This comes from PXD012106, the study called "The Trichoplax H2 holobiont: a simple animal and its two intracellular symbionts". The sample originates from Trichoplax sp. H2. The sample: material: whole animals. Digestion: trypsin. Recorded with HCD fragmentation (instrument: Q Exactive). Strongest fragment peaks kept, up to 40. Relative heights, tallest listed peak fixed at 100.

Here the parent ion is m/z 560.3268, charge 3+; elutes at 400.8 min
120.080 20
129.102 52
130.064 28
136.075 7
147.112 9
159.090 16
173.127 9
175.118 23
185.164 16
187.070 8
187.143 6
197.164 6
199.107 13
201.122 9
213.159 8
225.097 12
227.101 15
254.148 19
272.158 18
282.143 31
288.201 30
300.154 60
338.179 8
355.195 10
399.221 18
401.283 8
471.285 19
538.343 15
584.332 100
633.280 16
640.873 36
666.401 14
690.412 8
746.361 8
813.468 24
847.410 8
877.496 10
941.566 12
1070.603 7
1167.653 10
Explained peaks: y1 +R = 175.118, y2 +L = 288.201, y3 +I = 401.283, y4 +H = 538.343, y5 +Q = 666.401, y6 +F = 813.468, y7 +K = 941.566, y7(2+) = 471.285, y8 +E = 1070.603, y9 +P = 1167.653, y9(2+) = 584.332, y10(2+) +L = 640.873, y11(2+) +V = 690.412, b2 +(ac)-GS = 187.070, b3 +L = 300.154, b4 +V = 399.221, b3-H2O = 282.143, a3 = 272.158, internal SL-CO = 173.127, internal LV-CO = 185.164, internal PE-CO = 199.107, internal SL = 201.122, internal LV = 213.159, internal PE = 227.101, internal PEK = 355.195, F immonium = 120.080
Suggested sequence: (ac)-GSLVLPEKFQHILR
How sure: 0.99
Close rivals: none
Modified residues: acetylation on the N-terminus
Elemental formula: C78H127N21O20
Calculated mass: 1677.9566 Da
Explained intensity: 72%
Backbone bonds with an ion: 12 of 13
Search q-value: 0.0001
Precursor neutral mass: 1677.959 Da
Residues the ladder does not order: G1-S2